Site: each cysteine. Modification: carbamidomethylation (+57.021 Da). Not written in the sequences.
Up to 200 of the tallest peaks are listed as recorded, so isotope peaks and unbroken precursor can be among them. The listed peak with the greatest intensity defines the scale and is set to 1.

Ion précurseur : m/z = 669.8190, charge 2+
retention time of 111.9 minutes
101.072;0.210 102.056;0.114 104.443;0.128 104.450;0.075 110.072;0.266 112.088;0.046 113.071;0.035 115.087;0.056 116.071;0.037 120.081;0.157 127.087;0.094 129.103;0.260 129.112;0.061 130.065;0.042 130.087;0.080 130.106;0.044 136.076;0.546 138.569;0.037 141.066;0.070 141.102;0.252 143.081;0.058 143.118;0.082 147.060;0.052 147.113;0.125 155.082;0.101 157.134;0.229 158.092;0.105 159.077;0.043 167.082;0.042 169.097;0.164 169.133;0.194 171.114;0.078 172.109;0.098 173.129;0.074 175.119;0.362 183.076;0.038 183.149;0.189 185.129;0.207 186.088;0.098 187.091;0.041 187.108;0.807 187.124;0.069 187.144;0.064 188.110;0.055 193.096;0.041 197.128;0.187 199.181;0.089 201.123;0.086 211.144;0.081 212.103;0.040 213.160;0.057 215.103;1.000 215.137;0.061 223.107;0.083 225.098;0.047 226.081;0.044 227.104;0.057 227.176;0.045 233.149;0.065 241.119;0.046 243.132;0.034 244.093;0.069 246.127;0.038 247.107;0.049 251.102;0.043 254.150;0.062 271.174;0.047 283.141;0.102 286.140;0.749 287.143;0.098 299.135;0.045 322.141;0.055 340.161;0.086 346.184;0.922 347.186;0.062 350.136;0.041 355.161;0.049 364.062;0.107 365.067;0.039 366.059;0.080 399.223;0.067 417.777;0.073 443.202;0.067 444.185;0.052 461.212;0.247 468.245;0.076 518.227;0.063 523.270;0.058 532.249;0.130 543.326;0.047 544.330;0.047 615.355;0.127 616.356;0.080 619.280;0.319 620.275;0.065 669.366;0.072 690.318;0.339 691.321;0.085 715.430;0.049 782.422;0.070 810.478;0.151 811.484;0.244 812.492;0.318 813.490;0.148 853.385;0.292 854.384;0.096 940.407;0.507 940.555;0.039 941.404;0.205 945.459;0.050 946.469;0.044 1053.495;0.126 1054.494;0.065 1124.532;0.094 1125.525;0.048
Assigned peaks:
mz,ion
215.10,b2
346.18,y4
187.11,a2
286.14,b3
136.08,immonium Y
940.41,y10
175.12,y1
690.32,y8
619.28,y7
853.39,y9
461.21,y5
157.13,int(AL-CO)
185.13,int(AL)
941.40,y10 13C
532.25,y6
1053.50,y11
158.09,y1-NH3
287.14,b3 13C
854.38,y9 13C
1124.53,y12
201.12,int(LS)
691.32,y8 13C
223.11,int(SY-CO)
143.12,int(VA-CO)
171.11,int(VA)
468.25,b5-H2O
173.13,int(LS-CO)
141.07,int(AS-H2O)
244.09,int(AN(+0.98)G)
399.22,b4
1054.49,y11 13C
347.19,y4 13C
129.11,immonium R
322.14,int(SYA)
188.11,a2 13C
444.19,y5-NH3
112.09,immonium R-NH3
251.10,int(SY)
159.08,int(AS)
Rank 1: DVALSYASAN(+0.98)GGGR, very high, 99%
Chemical formula: C55H87N17O22; Theoretical neutral mass: 1337.6212 Da; Precursor mass error: +1.7 ppm; Intensity explained: 56%; Bond coverage: 10 of 13; Protein match: Ketol-acid reductoisomerase (NADP(+)) (ilvC, Q7WCP6); Position in protein: 162-175; Neutral mass: 1337.623 Da; Stretches of unproven order: D1-V2

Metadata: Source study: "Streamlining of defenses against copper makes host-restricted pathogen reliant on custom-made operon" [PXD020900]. The sample was sourced from Bordetella bronchiseptica. The sample: material: cells; medium: Stainer-Scholte medium. Digestion enzyme: trypsin. MS instrument: Q Exactive.